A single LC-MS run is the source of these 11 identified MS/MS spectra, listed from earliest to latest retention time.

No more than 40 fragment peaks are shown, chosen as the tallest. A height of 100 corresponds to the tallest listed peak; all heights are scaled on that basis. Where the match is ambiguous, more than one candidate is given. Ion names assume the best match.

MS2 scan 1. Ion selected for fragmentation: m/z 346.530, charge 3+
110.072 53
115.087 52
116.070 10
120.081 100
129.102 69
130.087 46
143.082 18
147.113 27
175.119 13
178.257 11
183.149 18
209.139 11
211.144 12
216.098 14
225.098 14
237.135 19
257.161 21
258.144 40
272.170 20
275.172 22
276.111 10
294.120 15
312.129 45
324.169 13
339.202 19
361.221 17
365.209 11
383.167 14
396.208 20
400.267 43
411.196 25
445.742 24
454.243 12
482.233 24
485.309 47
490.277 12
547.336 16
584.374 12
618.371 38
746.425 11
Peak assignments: 110.072 immonium H; 115.087 a(2); 129.102 y(1)-H2O; 130.087 y(1)-NH3; 143.082 b(2); 147.113 y(1); 257.161 y(2)-H2O; 258.144 y(2)-NH3; 275.172 y(2); 294.120 int SSH-H2O; 312.129 int SSH; 324.169 int SHV; 339.202 int PIQ; 361.221 y(6)^2+; 383.167 int ASSH; 411.196 int SSHV; 485.309 y(4); 584.374 y(5)
Proposed sequence: AASSHVPIQK
Estimated confidence: high, 99%
Modifications: none
Molecular formula: C45H76N14O14
Backbone bonds with an ion: 6 of 9

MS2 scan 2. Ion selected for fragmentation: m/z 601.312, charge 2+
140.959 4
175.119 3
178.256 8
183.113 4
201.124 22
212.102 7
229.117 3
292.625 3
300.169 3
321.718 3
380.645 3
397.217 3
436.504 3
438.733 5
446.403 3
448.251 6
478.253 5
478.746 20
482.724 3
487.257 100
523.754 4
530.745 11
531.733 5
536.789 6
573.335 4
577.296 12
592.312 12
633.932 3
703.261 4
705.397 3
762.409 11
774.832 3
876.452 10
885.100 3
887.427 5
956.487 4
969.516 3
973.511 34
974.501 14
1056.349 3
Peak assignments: 175.119 y(1); 201.124 a(2); 212.102 int PN; 229.117 b(2); 300.169 int NGK; 397.217 int PNGK; 438.733 y(8)^2+; 448.251 y(4); 478.253 y(9)-H2O^2+; 478.746 y(9)-NH3^2+; 487.257 y(9)^2+; 536.789 y(10)^2+; 577.296 y(5); 592.312 p-H2O^2+; 705.397 y(6); 762.409 y(7); 876.452 y(8); 956.487 y(9)-NH3; 973.511 y(9)
Proposed sequence: EVPNGKEVSSR
Estimated confidence: high, 99%
Modifications: none
Molecular formula: C49H84N16O19
Backbone bonds with an ion: 8 of 10

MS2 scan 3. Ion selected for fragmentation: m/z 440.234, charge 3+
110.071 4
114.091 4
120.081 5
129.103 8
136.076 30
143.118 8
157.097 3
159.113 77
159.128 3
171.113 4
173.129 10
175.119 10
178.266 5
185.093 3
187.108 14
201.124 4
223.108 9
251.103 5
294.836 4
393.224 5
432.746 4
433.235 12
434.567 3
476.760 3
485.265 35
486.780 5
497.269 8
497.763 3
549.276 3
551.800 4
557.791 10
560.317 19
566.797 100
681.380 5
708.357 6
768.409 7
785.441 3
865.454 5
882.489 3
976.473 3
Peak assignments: 136.076 immonium Y; 157.097 int SP-CO; 159.113 a(2); 175.119 y(1); 185.093 int SP; 187.108 b(2); 223.108 int YS-CO; 251.103 int YS; 393.224 y(7)^2+; 432.746 y(8)-H2O^2+; 433.235 y(8)-NH3^2+; 485.265 y(9)^2+; 557.791 y(10)-H2O^2+; 566.797 y(10)^2+; 681.380 y(6)-NH3; 768.409 y(7)-NH3; 785.441 y(7); 882.489 y(8)
Proposed sequence: SVYSPSGPVNRR
Estimated confidence: fairly high, 90%
Modifications: none
Molecular formula: C56H91N19O18
Backbone bonds with an ion: 5 of 11

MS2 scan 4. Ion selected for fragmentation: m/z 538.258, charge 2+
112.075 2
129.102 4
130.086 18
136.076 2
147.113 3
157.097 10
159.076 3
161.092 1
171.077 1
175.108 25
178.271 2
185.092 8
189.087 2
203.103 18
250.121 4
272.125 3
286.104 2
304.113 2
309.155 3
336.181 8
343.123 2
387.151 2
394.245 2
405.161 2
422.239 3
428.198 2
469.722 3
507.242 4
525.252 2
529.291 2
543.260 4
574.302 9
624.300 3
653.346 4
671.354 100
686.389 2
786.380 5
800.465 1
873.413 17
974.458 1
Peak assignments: 129.102 y(1)-H2O; 130.086 y(1)-NH3; 147.113 y(1); 161.092 int TS-CO; 171.077 int TS-H2O; 175.108 a(2); 185.092 b(2)-H2O; 189.087 int TS; 203.103 b(2); 250.121 y(2); 272.125 b(3)-H2O; 286.104 int TSD-H2O; 304.113 int TSD; 309.155 int PPN; 336.181 y(6)^2+; 387.151 b(4)-H2O; 405.161 b(4); 422.239 int PPNI; 428.198 int PNIC; 525.252 int PPNIC; 574.302 y(5); 671.354 y(6); 786.380 y(7); 873.413 y(8); 974.458 y(9)
Proposed sequence: TTSDPPNICK
Estimated confidence: high, 99%
Modifications: none
Molecular formula: C44H74N12O17S
Backbone bonds with an ion: 7 of 9

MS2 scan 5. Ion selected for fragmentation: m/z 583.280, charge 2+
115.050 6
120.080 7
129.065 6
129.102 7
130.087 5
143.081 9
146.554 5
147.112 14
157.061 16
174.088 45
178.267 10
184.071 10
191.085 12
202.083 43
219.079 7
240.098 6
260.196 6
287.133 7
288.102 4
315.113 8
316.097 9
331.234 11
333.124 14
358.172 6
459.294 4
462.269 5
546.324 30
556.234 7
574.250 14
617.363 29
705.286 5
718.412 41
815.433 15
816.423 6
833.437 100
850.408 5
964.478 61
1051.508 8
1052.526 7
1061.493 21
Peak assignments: 129.102 y(1)-H2O; 130.087 y(1)-NH3; 147.112 y(1); 174.088 a(2); 184.071 b(2)-H2O; 191.085 int SM-CO; 202.083 b(2); 219.079 int SM; 260.196 y(2); 287.133 int ASQ; 315.113 b(3)-H2O; 316.097 b(3)-NH3; 331.234 y(3); 333.124 b(3); 358.172 int ASQA; 459.294 y(4); 546.324 y(5); 617.363 y(6); 718.412 y(7); 815.433 y(8)-H2O; 833.437 y(8); 964.478 y(9); 1051.508 y(10)
Proposed sequence: NSMDTASQAIK
Estimated confidence: high, 99%
Modifications: none
Molecular formula: C46H80N14O19S
Backbone bonds with an ion: 10 of 10

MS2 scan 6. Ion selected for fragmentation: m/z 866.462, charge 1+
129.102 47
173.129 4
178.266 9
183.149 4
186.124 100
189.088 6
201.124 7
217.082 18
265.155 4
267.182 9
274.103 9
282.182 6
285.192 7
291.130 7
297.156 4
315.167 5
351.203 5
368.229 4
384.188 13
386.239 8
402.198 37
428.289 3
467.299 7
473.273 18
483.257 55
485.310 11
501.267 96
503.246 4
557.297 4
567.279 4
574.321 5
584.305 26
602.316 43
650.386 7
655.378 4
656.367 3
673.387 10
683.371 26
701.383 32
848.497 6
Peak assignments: 173.129 int VT-CO; 186.124 int GK; 189.088 a(2); 201.124 int VT; 217.082 b(2); 265.155 y(2); 274.103 b(3); 285.192 int GKV; 297.156 int EGK-H2O; 315.167 int EGK; 384.188 b(4)-H2O; 386.239 int GKVT; 402.198 b(4); 428.289 int KVTV; 473.273 a(5); 483.257 b(5)-H2O; 501.267 b(5); 574.321 a(6); 584.305 b(6)-H2O; 602.316 b(6); 650.386 y(6); 673.387 a(7); 683.371 b(7)-H2O; 701.383 b(7)
Proposed sequence: SEGKVTVF
Estimated confidence: high, 99%
Modifications: none
Molecular formula: C39H63N9O13
Backbone bonds with an ion: 6 of 7

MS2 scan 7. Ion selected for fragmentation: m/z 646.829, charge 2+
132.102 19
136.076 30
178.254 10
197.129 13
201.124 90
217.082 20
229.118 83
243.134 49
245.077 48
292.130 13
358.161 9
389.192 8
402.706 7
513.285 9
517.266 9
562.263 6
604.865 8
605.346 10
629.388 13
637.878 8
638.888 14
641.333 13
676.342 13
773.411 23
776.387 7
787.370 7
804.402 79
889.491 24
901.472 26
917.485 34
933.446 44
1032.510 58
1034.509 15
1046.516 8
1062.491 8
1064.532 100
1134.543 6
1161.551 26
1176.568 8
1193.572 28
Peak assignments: 132.102 y(1); 136.076 immonium Y; 201.124 a(2); 217.082 int DE-CO; 229.118 b(2); 243.134 y(2)-H2O; 245.077 int DE; 292.130 int YQ; 358.161 y(3)-H2O; 402.706 b(6)^2+; 676.342 b(5); 773.411 y(6); 787.370 b(6)-NH3; 804.402 b(6); 889.491 a(7); 901.472 y(7); 917.485 b(7); 1032.510 b(8); 1046.516 y(8)-H2O; 1064.532 y(8); 1161.551 b(9); 1193.572 y(9)
Proposed sequence: VEYQRQIDEL
Estimated confidence: high, 99%
Modifications: none
Molecular formula: C56H89N15O20
Backbone bonds with an ion: 9 of 9

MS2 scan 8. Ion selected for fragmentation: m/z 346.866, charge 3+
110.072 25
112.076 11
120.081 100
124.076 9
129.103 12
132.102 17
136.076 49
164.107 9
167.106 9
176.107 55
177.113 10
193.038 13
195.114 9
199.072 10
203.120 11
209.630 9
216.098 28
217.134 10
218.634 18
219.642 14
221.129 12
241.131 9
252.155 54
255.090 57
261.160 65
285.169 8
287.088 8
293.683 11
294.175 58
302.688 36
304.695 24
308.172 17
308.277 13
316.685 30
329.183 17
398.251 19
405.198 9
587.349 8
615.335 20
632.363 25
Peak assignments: 110.072 immonium H; 120.081 immonium F; 132.102 y(1); 285.169 b(2); 308.172 b(5)-NH3^2+; 316.685 b(5)^2+; 398.251 b(3); 615.335 b(5)-NH3; 632.363 b(5)
Proposed sequence: QRLPHFQL
Estimated confidence: fairly high, 95%
Modifications: none
Molecular formula: C48H75N15O11
Backbone bonds with an ion: 4 of 7

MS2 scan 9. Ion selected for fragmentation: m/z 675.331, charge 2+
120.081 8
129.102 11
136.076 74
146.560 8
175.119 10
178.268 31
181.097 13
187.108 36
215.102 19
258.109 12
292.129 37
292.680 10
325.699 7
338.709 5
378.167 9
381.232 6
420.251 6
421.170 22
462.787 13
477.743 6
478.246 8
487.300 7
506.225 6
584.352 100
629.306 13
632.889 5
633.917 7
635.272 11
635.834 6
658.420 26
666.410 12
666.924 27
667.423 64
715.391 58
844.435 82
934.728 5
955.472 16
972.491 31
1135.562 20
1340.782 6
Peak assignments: 136.076 immonium Y; 175.119 y(1); 187.108 a(2); 215.102 b(2); 258.109 int QE; 292.129 int YQ; 292.680 y(5)^2+; 378.167 b(3); 421.170 int YQE; 477.743 y(8)-H2O^2+; 487.300 y(4); 506.225 b(4); 584.352 y(5); 635.272 b(5); 715.391 y(6); 844.435 y(7); 955.472 y(8)-NH3; 972.491 y(8); 1135.562 y(9)
Proposed sequence: DVYQEMPAQLR
Estimated confidence: high, 99%
Modifications: none
Molecular formula: C58H92N16O19S
Backbone bonds with an ion: 7 of 10

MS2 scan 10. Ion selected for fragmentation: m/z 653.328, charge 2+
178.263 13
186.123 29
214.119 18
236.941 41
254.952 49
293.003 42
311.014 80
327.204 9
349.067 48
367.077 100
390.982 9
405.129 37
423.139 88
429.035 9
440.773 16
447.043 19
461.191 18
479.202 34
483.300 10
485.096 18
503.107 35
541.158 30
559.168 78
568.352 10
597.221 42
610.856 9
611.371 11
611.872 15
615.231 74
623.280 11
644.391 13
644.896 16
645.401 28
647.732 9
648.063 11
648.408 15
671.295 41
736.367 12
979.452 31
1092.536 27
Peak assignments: 186.123 a(2); 214.119 b(2); 327.204 b(3); 623.280 y(5); 736.367 y(6); 979.452 y(8); 1092.536 y(9)
Proposed sequence: NVINEIMSTER
Estimated confidence: fairly high, 90%
Modifications: none
Molecular formula: C53H92N16O20S
Backbone bonds with an ion: 4 of 10

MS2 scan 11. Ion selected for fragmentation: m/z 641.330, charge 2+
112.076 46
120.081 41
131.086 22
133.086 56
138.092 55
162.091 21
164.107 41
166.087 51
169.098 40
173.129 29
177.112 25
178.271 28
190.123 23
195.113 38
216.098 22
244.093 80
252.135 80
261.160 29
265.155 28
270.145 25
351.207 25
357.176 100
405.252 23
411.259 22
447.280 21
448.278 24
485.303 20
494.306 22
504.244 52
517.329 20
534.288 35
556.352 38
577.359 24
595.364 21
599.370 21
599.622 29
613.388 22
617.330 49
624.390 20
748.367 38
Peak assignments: 120.081 immonium F; 166.087 y(1); 216.098 a(2); 244.093 b(2); 252.135 int PAT-H2O; 265.155 y(2); 270.145 int PAT; 357.176 b(3); 504.244 b(4); 534.288 y(5); 617.330 b(5); 748.367 b(6)
Proposed sequence: NEIFLMPATVF
Estimated confidence: high, 99%
Modifications: none
Molecular formula: C61H92N12O16S
Backbone bonds with an ion: 7 of 10

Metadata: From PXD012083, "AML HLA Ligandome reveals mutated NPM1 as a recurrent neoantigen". Sample: Homo sapiens. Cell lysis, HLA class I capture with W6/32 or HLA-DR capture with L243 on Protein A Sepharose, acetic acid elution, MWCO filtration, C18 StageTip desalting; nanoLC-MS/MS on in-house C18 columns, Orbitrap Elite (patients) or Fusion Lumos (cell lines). Sample conditions: clinical group: acute myeloid leukemia; extract: HLA-bound peptides (immunoprecipitation). There was no protease digestion in this experiment. The technique used to fragment the peptides was HCD.